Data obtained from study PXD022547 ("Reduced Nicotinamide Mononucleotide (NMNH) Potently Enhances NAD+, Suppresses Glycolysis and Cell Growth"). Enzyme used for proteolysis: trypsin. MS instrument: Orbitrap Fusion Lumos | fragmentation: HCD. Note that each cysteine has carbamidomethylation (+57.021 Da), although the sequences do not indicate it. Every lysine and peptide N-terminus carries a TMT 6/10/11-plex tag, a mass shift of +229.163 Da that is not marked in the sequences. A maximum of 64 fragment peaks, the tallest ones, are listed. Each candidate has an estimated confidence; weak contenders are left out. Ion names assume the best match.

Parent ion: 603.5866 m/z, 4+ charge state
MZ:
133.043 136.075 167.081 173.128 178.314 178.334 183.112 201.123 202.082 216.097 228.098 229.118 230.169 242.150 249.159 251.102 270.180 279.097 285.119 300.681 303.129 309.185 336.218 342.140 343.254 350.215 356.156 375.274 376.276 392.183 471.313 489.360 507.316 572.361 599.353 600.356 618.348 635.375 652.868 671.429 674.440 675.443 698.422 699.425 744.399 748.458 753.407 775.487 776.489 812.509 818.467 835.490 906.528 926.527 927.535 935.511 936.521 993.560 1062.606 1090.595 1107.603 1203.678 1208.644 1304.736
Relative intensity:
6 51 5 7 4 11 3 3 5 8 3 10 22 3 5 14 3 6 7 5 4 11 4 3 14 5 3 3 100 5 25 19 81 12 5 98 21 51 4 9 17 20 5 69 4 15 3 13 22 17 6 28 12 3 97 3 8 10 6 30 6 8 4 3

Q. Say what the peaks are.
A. 376.28 y1, 507.32 y2, 635.38 y3, 748.46 y4, 835.49 y5, 906.53 y6, 993.56 y7, 1107.60 y8, 1208.64 y9, 343.25 b1, 471.31 b2, 600.36 b3, 699.43 b4, 812.51 b5, 927.54 b6, 1090.60 b7, 1203.68 b8, 1304.74 b9, 618.35 y3-NH3, 818.47 y5-NH3, 572.36 a3, 671.43 a4, 1062.61 a7, 173.13 int(SL-CO), 183.11 int(SL-H2O), 201.12 int(SL), 202.08 int(NS), 216.10 int(TN), 229.12 int(EV), 242.15 int(LQ), 251.10 int(DY-CO), 279.10 int(DY), 285.12 int(TNS-H2O), 303.13 int(TNS), 392.18 int(LDY), 136.08 imm Y, 230.17 tag ion

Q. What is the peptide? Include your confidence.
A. LQEVLDYLTNSASLQMK (confidence 99%)

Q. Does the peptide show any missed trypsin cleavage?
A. No missed cleavages.

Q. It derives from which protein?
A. NEDD8-activating enzyme E1 catalytic subunit (UBA3, Q8TBC4), residues 382 to 398.

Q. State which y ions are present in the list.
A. y1, y2, y3, y4, y5, y6, y7, y8 and y9.

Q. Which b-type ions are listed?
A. b1, b2, b3, b4, b5, b6, b7, b8 and b9.